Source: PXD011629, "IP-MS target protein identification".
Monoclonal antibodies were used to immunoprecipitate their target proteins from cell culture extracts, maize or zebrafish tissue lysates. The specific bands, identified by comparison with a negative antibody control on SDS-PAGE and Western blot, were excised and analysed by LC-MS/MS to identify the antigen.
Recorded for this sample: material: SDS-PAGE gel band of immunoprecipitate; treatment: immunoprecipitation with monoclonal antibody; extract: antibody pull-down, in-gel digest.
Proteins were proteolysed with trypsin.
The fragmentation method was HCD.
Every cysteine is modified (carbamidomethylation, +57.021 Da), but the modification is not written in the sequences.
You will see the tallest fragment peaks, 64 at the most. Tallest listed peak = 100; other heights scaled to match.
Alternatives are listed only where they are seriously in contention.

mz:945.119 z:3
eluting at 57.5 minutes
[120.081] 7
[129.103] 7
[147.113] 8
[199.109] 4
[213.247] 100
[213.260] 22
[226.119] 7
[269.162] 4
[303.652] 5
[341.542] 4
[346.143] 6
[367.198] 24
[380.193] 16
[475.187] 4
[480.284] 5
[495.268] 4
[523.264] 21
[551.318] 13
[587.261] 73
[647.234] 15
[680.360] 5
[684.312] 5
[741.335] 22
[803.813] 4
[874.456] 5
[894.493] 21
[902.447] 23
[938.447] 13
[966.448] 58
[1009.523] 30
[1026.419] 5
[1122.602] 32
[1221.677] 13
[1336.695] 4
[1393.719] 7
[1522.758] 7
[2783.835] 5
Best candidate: M[Oxidation]RGPEPGPQPTM[Oxidation]EGDVLDTLEALGYK
Assignment confidence: near certain
PTMs: oxidation on M1 and oxidation on M12
Calculated monoisotopic mass: 2832.3310 Da
Share of listed intensity explained: 73%
Backbone bonds with an ion: 16 of 25
Neutral mass: 2832.335 Da
Residues the ladder does not order: M1-E5, P8-Q9, P10-M12, T19-L20, G24-Y25
Fragment annotation: 147.113 (y1), 367.198 (y3), 480.284 (y4), 551.318 (y5), 680.360 (y6), 894.493 (y8), 1009.523 (y9), 1122.602 (y10), 1221.677 (y11), 1336.695 (y12), 1393.719 (y13), 1522.758 (y14), 587.261 (b5), 684.312 (b6), 741.335 (b7), 966.448 (b9), 129.103 (y1-H2O), 523.264 (b5-CH4SO), 902.447 (b9-CH4SO), 938.447 (a9), 199.109 (int. PT), 226.119 (int. PQ), 346.143 (int. PTM[Oxidation]), 380.193 (int. PGPQ), 475.187 (int. PTM[Oxidation]E), 647.234 (int. PTM[Oxidation]EGD)